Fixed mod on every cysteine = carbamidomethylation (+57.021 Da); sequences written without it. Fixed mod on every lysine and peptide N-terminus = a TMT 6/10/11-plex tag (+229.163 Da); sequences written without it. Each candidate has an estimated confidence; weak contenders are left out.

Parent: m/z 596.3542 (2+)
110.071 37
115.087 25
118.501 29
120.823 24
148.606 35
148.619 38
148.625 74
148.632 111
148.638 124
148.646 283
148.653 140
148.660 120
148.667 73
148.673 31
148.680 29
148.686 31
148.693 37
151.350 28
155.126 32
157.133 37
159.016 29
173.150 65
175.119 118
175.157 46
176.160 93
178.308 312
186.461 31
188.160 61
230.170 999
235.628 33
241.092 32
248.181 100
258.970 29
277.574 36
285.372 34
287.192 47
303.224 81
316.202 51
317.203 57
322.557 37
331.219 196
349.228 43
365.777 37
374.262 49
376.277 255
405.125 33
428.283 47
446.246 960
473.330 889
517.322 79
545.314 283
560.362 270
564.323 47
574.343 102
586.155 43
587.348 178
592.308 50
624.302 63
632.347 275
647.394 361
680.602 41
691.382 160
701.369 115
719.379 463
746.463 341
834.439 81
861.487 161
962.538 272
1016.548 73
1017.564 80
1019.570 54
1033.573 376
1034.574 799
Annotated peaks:
| m/z | ion |
|---|---|
| 376.277 | y1 +K |
| 473.330 | y2 +P |
| 560.362 | y3 +S |
| 647.394 | y4 +S |
| 746.463 | y5 +V |
| 861.487 | y6 +D |
| 331.219 | b1 +T |
| 446.246 | b2 +D |
| 545.314 | b3 +V |
| 632.347 | b4 +S |
| 719.379 | b5 +S |
| 701.369 | b5-H2O |
| 303.224 | a1 |
| 517.322 | a3 |
| 691.382 | a5 |
| 587.348 | precursor-H2O^2 |
| 230.170 | whole tag |
Interpretation: TDVSSPK - firm
Modifications: only the fixed ones
Precursor error: +2.2 ppm
Measured neutral mass: 1190.694 Da
Residues the ladder does not order: none

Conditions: Derived from Arabidopsis thaliana. Sample conditions: strain: Col-4; material: seedlings; genotype: wild type; medium: half-strength Murashige and Skoog, 1% sucrose, agar; fraction: 5. The protease used was trypsin. Instrument: Orbitrap Fusion Lumos; fragmentation: HCD.